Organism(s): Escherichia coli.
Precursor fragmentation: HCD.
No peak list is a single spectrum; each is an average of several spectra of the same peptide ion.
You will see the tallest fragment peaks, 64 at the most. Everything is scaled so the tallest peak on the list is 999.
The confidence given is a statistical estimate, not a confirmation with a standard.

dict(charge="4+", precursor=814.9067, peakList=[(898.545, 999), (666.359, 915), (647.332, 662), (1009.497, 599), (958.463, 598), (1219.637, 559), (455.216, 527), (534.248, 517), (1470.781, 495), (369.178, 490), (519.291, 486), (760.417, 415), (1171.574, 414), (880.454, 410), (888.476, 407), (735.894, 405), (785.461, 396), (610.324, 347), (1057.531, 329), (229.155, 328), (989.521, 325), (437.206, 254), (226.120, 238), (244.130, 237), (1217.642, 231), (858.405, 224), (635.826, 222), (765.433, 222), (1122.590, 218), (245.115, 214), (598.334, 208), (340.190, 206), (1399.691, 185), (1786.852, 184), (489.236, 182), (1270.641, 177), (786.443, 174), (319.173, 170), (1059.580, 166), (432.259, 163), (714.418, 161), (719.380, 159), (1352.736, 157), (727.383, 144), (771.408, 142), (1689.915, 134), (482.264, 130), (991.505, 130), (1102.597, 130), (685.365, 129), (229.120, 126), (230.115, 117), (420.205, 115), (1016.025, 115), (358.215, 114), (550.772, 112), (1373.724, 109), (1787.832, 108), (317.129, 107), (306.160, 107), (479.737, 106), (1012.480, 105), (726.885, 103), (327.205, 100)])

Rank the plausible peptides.
DLRNVSTGDVNVEMNAAPGVDLTQLLNNMR
Conf.: confident

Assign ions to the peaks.
226.120 is int(APG); 229.120 is b2; 230.115 is int(TQ); 306.160 is y2; 317.129 is int(MNA); 369.178 is int(PGVD); 420.205 is y3; 479.737 is b9^2; 482.264 is int(PGVDL); 534.248 is y4; 598.334 is b5; 635.826 is b12^2; 647.332 is y5; 685.365 is b6; 726.885 is y13-18^2; 727.383 is y13-17^2; 735.894 is y13^2; 760.417 is y6; 771.408 is y14^2; 858.405 is b16^2; 888.476 is y7; 958.463 is b9; 989.521 is y8; 1057.531 is b10; 1102.597 is y9; 1171.574 is b11; 1217.642 is y10; 1270.641 is b12; 1373.724 is y12; 1399.691 is b13; 1470.781 is y13; 1786.852 is b17; 1787.832 is b17 isotope

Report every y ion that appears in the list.
y2, y3, y4, y5, y6, y7, y8, y9, y10, y12, y13 and y14.